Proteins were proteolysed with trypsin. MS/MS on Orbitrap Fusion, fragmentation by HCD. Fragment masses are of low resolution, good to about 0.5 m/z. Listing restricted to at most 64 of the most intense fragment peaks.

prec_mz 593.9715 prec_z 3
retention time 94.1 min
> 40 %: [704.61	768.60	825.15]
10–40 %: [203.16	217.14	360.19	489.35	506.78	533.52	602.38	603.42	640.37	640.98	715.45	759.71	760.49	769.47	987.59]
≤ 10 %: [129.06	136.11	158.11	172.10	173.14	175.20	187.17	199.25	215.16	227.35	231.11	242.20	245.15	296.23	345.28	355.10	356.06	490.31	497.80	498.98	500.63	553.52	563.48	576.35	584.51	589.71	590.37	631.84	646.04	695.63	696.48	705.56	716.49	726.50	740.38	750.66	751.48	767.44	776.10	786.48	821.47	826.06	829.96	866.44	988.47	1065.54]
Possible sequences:
1. MLQQTIEQALLEQGR + a sodium ion in place of a proton (+21.982 Da) (site open) [0.90]
Measured neutral mass: 1778.893 Da
Annotation:
mz,ion
768.60,y13^2
825.15,y14^2
704.61,y12^2
217.14,a2
602.38,y5 or b5
489.35,y4
640.37,y11^2
533.52,y9^2 or b9^2
715.45,y6 or b6
360.19,y3
695.63,y12-H2O^2
589.71,y10^2 or b10^2
1065.54,y9 or b9
497.80,b8^2
245.15,b2
786.48,y7
490.31,y4 M+1
158.11,y1-NH3
866.44,b7
175.20,y1
215.16,y2-NH3
345.28,a3